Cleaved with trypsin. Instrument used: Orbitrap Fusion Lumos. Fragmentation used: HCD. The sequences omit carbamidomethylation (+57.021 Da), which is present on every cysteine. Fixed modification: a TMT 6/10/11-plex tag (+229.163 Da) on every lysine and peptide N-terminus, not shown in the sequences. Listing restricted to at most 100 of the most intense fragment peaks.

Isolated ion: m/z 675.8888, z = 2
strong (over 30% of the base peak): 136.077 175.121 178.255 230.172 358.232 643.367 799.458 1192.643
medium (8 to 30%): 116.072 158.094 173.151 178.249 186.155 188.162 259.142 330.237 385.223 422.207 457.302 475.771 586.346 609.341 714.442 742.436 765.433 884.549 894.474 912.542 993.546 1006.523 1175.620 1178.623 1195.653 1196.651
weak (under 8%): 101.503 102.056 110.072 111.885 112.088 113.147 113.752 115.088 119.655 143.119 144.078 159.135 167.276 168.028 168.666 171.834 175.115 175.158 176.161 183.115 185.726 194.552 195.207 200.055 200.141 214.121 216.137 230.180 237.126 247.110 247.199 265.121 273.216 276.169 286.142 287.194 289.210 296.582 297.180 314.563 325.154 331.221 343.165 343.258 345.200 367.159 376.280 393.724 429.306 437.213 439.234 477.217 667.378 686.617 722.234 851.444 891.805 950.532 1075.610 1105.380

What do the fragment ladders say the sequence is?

Precursor: m/z 675.8888; charge: 2+; neutral mass: 1349.763 Da.

The y ions, taken from the C-terminus, build up from water plus a proton (19.018):
y1 175.121: +156.103 = R
y2 276.169: +101.048 = T
y3 439.234: +163.065 = Y
y5 609.341: +170.107 = a gap consistent with A + V, or G + L/I
y(n) 765.433: +156.092 = a gap consistent with R, or G + V
y(n) 894.474: +129.041 = E
y(n) 993.546: +99.072 = V
The gap from the last y ion to the whole peptide (MH+) is 357.22, which corresponds to Q with the terminal +229.16

b ladder, read from the N-terminal end, beginning with a proton (1.007):
b1 358.232: +357.225 = Q with the terminal +229.16
b2 457.302: +99.070 = V
b3 586.346: +129.044 = E
b4 643.367: +57.021 = G
b5 742.436: +99.069 = V
b6 799.458: +57.022 = G
b7 912.542: +113.084 = L/I
b8 1075.610: +163.068 = Y
Last b -> MH+ - H2O (whole peptide): 257.15 = a gap consistent with R + T

The peptide in the match is QVEGVGLYTR, at 1349.751 Da by calculation. The ladders do not distinguish L from I.

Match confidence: 99%
Assignments:
y1	175.121
y2	276.169
y3	439.234
y5	609.341
y7	765.433
y8	894.474
y9	993.546
b1	358.232
b2	457.302
b3	586.346
b4	643.367
b5	742.436
b6	799.458
b7	912.542
b8	1075.610
y1-NH3	158.094
y2-NH3	259.142
y3-NH3	422.207
a1	330.237
a2	429.306
a5	714.442
a7	884.549
precursor-NH3(2+)	667.378
internal GVG	214.121
internal YT-CO	237.126
internal YT-H2O	247.110
internal YT	265.121
internal VEG	286.142
internal EGVG	343.165
imm. E	102.056
imm. R-NH3	112.088
imm. Y	136.077
cleaved tag	230.172